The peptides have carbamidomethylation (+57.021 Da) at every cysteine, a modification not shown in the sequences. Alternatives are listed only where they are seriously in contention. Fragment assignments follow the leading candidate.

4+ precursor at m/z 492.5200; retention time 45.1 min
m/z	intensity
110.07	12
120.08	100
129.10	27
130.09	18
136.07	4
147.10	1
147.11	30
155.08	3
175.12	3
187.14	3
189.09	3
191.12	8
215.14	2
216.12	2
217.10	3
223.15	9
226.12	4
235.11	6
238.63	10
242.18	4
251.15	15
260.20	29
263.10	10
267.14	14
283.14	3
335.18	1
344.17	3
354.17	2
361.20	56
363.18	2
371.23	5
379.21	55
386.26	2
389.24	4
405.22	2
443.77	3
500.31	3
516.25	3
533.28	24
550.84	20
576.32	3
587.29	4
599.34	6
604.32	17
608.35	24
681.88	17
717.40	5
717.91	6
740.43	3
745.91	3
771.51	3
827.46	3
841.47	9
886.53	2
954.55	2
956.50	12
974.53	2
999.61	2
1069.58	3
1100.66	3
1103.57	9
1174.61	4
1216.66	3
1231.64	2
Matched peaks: 110.07 = immonium H; 120.08 = immonium F; 129.10 = y1-H2O; 130.09 = y1-NH3; 147.11 = y1; 155.08 = internal PG; 187.14 = internal TL-CO; 215.14 = internal TL; 223.15 = a2; 226.12 = internal QP; 235.11 = internal FD-CO; 238.63 = b4(2+); 242.18 = y2-H2O; 251.15 = b2; 260.20 = y2; 263.10 = internal FD; 267.14 = b5(2+); 283.14 = internal QPG; 354.17 = internal QPGA; 361.20 = b3-H2O; 371.23 = y3-H2O; 379.21 = b3; 386.26 = y6(2+); 389.24 = y3; 443.77 = y7(2+); 500.31 = y8(2+); 516.25 = b5-NH3; 533.28 = b5; 550.84 = y9(2+); 576.32 = a6; 587.29 = b6-NH3; 599.34 = y10-H2O(2+); 604.32 = b6; 608.35 = y10(2+); 681.88 = y11(2+); 717.40 = y12(2+); 717.91 = y12(2+) 13C; 745.91 = y13(2+); 771.51 = y6; 886.53 = y7; 1100.66 = y9
Hits: {"HIQPGAFDTLDRLLELK picked at isotope +1": "good, 90%"}
PTMs: none | Formula: C89H144N24O26 | Calculated monoisotopic mass: 1965.0684 Da | Intensity explained: 87% | Backbone bonds with an ion: 13 of 16 | Source protein: Vasorin (VASN, Q6EMK4) | Location: 138-154 | Protein's organism: Homo sapiens | Order not fixed by the main ion series: H1-I2, R12-L14

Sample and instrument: The sample comes from Homo sapiens. Conditions of this sample: material: urine; clinical group: healthy; extract: protein fraction (ultrafiltration retentate, digested); fraction: fraction 7-9; method: LC-MS/MS, Q Exactive. Tandem mass spectra were obtained by HCD.